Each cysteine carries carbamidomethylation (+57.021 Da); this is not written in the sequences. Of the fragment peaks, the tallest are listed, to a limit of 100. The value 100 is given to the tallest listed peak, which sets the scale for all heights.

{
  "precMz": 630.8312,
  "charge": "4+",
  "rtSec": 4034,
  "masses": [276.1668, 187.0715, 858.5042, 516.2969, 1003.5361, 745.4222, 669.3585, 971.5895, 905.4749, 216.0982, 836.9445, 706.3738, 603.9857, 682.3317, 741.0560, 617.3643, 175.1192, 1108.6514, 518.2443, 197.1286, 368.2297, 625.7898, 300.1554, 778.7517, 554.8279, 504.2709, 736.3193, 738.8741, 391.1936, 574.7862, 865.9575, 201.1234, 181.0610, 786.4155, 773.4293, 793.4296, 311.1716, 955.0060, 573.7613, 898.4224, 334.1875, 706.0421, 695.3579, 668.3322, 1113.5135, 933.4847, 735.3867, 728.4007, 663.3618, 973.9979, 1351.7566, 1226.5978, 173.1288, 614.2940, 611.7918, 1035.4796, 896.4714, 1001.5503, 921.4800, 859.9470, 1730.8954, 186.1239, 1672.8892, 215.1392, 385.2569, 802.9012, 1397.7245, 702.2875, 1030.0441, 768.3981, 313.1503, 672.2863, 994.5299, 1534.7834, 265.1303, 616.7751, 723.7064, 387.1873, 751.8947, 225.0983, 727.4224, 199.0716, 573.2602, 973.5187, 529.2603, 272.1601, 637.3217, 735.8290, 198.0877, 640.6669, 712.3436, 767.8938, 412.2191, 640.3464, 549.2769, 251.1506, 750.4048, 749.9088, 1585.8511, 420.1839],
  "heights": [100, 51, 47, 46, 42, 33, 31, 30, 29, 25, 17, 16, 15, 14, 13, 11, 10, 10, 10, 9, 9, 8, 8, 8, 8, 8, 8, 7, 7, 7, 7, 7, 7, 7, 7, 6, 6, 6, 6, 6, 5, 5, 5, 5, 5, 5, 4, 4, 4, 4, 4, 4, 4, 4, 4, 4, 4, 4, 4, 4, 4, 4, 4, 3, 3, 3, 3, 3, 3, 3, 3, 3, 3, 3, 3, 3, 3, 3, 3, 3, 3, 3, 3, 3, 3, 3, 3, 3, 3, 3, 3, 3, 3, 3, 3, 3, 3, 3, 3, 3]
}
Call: GEISQPVHSSFGWHLIQLLDTR 0.99
Molecular formula: C114H174N32O33; Bond coverage: 18 of 21; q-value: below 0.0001; Residues the ladder does not order: G1-E2, G12-W13
Fragment ions: 175.1192 [y(1)] | 276.1668 [y(2)] | 391.1936 [y(3)] | 617.3643 [y(5)] | 745.4222 [y(6)] | 858.5042 [y(7)] | 971.5895 [y(8)] | 1108.6514 [y(9)] | 554.8279 [y(9)^2] | 1351.7566 [y(11)] | 749.9088 [y(12)^2] | 1585.8511 [y(13)] | 793.4296 [y(13)^2] | 1672.8892 [y(14)] | 836.9445 [y(14)^2] | 905.4749 [y(15)^2] | 603.9857 [y(15)^3] | 955.0060 [y(16)^2] | 1003.5361 [y(17)^2] | 669.3585 [y(17)^3] | 741.0560 [y(19)^3] | 778.7517 [y(20)^3] | 187.0715 [b(2)] | 300.1554 [b(3)] | 387.1873 [b(4)] | 728.4007 [y(6)-NH3] | 896.4714 [y(15)-H2O^2] | 994.5299 [y(17)-H2O^2] | 272.1601 [a(3)] | 173.1288 [internal-IS-CO] | 197.1286 [internal-PV] | 198.0877 [internal-SQ-H2O] | 201.1234 [internal-IS] | 216.0982 [internal-SQ] | 225.0983 [internal-HS] | 251.1506 [internal-HL] | 313.1503 [internal-SQP] | 334.1875 [internal-PVH] | 412.2191 [internal-SQPV] | 750.4048 [y(12)^2 M+1]

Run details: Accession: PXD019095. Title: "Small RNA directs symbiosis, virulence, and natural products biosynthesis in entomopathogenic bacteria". The analysed material came from Photorhabdus laumondii. The peptides come from proteins digested with trypsin. Measurements were performed with Q Exactive as the instrument.